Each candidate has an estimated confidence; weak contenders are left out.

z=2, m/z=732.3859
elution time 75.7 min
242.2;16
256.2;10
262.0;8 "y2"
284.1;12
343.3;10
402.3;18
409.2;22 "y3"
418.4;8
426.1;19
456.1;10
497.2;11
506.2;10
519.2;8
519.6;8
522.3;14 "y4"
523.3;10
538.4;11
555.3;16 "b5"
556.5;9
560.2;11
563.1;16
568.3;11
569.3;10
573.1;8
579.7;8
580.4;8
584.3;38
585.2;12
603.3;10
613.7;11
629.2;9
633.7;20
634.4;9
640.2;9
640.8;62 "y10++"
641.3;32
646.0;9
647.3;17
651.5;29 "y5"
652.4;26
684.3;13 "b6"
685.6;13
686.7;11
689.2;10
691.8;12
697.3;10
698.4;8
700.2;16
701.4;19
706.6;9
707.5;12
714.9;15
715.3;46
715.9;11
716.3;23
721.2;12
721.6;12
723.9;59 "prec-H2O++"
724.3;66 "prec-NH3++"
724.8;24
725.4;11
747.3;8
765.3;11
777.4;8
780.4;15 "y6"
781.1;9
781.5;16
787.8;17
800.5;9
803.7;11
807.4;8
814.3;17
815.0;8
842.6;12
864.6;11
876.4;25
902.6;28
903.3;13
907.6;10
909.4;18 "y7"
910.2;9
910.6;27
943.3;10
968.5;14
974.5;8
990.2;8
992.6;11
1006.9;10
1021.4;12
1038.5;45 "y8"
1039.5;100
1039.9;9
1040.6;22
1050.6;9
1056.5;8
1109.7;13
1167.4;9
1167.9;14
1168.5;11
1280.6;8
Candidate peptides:
  AILKEEEEIFSR (high, 99%)
Intensity explained: 23%
Cleavages seen: 8 of 11
Source protein: Alanine--tRNA ligase (AB1Y20_018732, A0AB34JSZ8)
Location: 487-498
Taxon: Prymnesium parvum
Measured neutral mass: 1462.757 Da

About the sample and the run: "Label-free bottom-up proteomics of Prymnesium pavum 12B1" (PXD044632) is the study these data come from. The biological source of the sample is Prymnesium parvum. Conditions of this sample: strain: 12B1; material: lyophilized cell pellet; extract: tryptic peptides (urea/SDS lysate). Peptides were produced with trypsin as the protease. Setup: Orbitrap Fusion, CID. The fragment scans are low resolution (about ±0.5 m/z).